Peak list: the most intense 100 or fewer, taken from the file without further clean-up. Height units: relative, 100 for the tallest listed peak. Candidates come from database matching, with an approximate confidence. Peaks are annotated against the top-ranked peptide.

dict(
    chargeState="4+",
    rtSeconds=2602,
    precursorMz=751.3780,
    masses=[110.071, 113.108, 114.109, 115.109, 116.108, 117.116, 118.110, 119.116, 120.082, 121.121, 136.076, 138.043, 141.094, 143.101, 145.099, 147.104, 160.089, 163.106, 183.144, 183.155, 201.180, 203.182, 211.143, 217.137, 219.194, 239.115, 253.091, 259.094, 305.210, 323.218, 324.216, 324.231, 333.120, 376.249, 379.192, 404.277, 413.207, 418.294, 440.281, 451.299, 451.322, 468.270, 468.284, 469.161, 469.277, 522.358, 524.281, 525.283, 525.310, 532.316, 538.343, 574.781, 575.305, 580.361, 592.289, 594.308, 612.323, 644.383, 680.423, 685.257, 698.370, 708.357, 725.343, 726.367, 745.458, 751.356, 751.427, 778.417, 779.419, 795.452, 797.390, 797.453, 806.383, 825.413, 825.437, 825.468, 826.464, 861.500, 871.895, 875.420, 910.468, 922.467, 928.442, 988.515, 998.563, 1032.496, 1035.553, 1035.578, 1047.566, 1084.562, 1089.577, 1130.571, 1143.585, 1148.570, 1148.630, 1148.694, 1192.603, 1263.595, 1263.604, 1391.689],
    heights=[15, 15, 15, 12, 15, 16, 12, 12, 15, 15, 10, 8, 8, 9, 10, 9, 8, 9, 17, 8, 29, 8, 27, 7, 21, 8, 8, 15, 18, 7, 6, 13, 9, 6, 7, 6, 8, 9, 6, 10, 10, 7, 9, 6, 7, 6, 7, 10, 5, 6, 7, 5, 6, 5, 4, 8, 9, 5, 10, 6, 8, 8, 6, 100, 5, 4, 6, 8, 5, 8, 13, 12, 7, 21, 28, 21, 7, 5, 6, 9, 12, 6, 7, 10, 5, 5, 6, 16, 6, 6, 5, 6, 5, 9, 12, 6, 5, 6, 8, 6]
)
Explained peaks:
| m/z | ion |
|---|---|
| 451.322 | y1 +K(+304.21) |
| 680.423 | y3 +TQ |
| 795.452 | y4 +D |
| 910.468 | y5 +D |
| 524.281 | y6^2 +H |
| 1148.570 | y7 +T |
| 1089.577 | y16^2 |
| 468.270 | b1 +(+304.21)-Y |
| 612.323 | b3 +GS |
| 726.367 | b4 +N |
| 825.437 | b5 +V |
| 1035.578 | b7 +PL |
| 778.417 | y4-NH3 |
| 1130.571 | y7-H2O |
| 1391.689 | y9-H2O |
| 797.390 | y11-NH3^2 |
| 594.308 | b3-H2O |
| 708.357 | b4-H2O |
| 440.281 | a1 |
| 333.120 | int. MNS |
| 110.071 | imm(H) |
| 136.076 | imm(Y) |
| 305.210 | tag ion |
| 113.108 | reporter |
| 114.109 | reporter |
| 115.109 | reporter |
| 116.108 | reporter |
| 117.116 | reporter |
| 118.110 | reporter |
| 119.116 | reporter |
| 121.121 | reporter |
| 779.419 | y4-NH3 M+1 |
Putative peptide: (+304.21)-YGSNVPLLLMNSFNTHDDTQK(+304.21) (0.99)
Calculated monoisotopic mass: 3001.5429 Da

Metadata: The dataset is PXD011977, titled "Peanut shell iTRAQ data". Origin (species): Arachis hypogaea. Conditions of this sample: run type: fraction series; material: shell; extract: high-pH reversed-phase peptide fraction; itraq channels: mixed treatment conditions. Digestion was done with trypsin. Acquired on TripleTOF 5600.